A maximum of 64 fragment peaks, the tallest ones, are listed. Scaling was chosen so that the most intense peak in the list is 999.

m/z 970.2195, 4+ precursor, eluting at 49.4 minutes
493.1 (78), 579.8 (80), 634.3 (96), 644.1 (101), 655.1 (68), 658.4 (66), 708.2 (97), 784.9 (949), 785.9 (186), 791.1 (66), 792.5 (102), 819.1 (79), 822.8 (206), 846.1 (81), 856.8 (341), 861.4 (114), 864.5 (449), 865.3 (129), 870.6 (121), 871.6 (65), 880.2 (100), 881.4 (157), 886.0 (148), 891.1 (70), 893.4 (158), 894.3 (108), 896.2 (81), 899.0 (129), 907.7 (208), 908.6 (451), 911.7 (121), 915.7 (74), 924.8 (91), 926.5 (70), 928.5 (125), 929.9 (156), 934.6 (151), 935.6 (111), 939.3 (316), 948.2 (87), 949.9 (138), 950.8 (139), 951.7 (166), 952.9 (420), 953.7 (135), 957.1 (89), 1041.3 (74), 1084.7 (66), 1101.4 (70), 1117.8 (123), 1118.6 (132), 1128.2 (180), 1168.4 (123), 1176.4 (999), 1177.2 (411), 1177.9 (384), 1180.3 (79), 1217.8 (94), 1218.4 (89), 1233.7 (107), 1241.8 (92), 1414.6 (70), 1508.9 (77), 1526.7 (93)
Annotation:
ion	m/z
y10^2	579.8
y11^2	644.1
b18^2	924.8
y8-H2O	928.5
y27^3	1041.3
y19-H2O^2	1118.6
y20^2	1176.4
y12	1414.6
b15-H2O	1508.9
b15	1526.7
Likeliest peptide: VGANGEVETLEQGELPPQEDPSWQKDPDYQPPAKK as its M+1 isotope
Match probability: 60%
Not ruled out: VGANGEVETLEQGELPPQEDPSWQ(deam)KDPDYQPPAKK, 20%; VGANGEVETLEQGELPPQEDPSWQKDPDYQ(deam)PPAKK, 5%

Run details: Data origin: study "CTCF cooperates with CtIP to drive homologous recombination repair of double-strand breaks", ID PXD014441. The specimen is from Homo sapiens. The peptides come from proteins digested with trypsin. Instrument and fragmentation method: Orbitrap Fusion Lumos, CID. Expect fragment mass errors of up to 0.5 m/z.